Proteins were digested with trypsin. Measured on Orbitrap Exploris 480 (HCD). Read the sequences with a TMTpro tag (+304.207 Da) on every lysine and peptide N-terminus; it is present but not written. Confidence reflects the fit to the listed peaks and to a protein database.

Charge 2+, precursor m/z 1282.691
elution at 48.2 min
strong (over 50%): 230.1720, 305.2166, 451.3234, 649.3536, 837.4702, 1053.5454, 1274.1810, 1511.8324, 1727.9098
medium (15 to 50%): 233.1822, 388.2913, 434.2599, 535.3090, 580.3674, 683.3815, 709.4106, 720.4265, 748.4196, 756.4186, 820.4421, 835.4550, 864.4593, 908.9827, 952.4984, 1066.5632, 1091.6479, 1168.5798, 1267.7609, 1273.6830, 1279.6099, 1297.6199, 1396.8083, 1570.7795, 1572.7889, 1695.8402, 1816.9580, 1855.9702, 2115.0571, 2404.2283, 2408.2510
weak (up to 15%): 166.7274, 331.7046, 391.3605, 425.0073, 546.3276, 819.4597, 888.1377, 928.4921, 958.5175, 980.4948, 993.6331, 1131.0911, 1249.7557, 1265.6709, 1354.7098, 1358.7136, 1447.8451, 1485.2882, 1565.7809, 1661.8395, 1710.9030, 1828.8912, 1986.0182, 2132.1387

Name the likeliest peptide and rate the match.
ETNVSKEDTDQEEK (confidence 99%)

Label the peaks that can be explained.
305.2166 (tag ion), 434.2599 (b1+), 451.3234 (y1+), 535.3090 (b2+), 580.3674 (y2+), 649.3536 (b3+), 709.4106 (y3+), 720.4265 (a4+), 748.4196 (b4+), 756.4186 (b8++), 819.4597 (y4-H2O+), 820.4421 (y4-NH3+), 835.4550 (b5+), 837.4702 (y4+), 864.4593 (b10++), 908.9827 (y10++), 928.4921 (b11++), 952.4984 (y5+), 958.5175 (y11++), 1053.5454 (y6+), 1168.5798 (y7+), 1249.7557 (b6-H2O+), 1267.7609 (b6+), 1273.6830 (prec-H2O++), 1274.1810 (prec-NH3++), 1279.6099 (y8-H2O+), 1297.6199 (y8+), 1396.8083 (b7+), 1511.8324 (b8+), 1727.9098 (b10+), 1816.9580 (y10+), 1855.9702 (b11+)

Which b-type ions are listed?
b1, b2, b3, b4, b5, b6, b7, b8, b10 and b11.

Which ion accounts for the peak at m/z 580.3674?
At m/z 580.3674: y2+, corresponding to the last 2 residues (EK), charge 1+.

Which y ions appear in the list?
y1, y2, y3, y4, y5, y6, y7, y8, y10 and y11.